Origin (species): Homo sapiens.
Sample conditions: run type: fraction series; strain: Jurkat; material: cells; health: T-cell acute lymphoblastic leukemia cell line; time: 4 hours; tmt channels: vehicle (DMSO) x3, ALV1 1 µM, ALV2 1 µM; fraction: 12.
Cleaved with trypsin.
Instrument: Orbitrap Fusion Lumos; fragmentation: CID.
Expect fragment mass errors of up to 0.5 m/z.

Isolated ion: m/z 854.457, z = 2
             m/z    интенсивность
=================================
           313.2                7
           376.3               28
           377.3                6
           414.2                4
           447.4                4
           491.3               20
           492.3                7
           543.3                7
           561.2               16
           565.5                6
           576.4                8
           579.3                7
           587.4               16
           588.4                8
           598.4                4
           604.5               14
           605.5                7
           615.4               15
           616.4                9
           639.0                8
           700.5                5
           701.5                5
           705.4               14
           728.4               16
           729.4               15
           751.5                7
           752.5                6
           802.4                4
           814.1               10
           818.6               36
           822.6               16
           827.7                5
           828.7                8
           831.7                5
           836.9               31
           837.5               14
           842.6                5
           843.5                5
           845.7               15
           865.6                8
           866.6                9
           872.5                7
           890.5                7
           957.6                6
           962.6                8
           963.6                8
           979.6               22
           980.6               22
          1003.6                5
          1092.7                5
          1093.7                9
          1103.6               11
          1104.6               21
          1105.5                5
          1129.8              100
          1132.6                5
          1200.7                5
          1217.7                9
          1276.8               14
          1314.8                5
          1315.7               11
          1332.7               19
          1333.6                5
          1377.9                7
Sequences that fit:
1. NSETFPTILEEAK(+229.16), near certain, 99%
Mods: a TMT 6/10/11-plex tag on K13 | Intensity explained: 48% | Cleavages seen: 8 of 12 | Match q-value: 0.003 | Taxon: Homo sapiens | Measured neutral mass: 1706.899 Da
Marked peaks:
313.2,b3-H2O
376.3,y1
377.3,y1 M+1
414.2,b4-H2O
447.4,y2
561.2,b5-H2O
565.5,y8++
576.4,y3
579.3,b5
639.0,y9++
705.4,y4
818.6,y5
845.7,precursor-H2O++
872.5,b8-H2O
890.5,b8
1003.6,b9
1104.6,a10
1129.8,y8
1132.6,b10
1276.8,y9
1314.8,b12-H2O
1315.7,b12-NH3
1332.7,b12
1333.6,b12 M+1
1377.9,y10